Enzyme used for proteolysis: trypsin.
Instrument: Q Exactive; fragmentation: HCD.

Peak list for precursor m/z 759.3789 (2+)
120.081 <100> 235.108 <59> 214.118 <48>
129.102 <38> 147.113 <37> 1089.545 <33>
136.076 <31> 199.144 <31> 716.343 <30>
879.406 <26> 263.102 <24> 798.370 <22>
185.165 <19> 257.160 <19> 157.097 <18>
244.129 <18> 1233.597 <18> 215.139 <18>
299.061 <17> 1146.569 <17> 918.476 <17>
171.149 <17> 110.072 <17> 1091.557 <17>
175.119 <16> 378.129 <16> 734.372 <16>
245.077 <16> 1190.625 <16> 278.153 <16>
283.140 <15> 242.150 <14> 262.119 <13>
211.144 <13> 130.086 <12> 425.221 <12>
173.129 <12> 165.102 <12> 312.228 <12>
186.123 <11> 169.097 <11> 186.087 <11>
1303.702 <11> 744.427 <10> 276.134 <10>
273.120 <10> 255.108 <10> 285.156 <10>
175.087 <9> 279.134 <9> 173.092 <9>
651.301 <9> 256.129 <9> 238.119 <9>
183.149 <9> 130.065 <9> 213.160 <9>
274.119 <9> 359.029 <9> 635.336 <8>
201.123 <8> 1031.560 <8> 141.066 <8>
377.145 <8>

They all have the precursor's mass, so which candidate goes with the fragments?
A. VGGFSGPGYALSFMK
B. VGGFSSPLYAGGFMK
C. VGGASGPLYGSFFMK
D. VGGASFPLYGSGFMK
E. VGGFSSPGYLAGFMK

C

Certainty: high
Peaks accounted for:
147.113  y1
278.153  y2
425.221  y3
716.343  y6
879.406  y7
1089.545  y9
1146.569  y10
1233.597  y11
157.097  b2
214.118  b3
285.156  b4
130.086  y1-NH3
129.102  a2
186.123  a3
257.160  a4
183.149  internal-PL-CO
186.087  internal-GGA
211.144  internal-PL
235.108  internal-SF
273.120  internal-GGAS
120.081  immonium F
136.076  immonium Y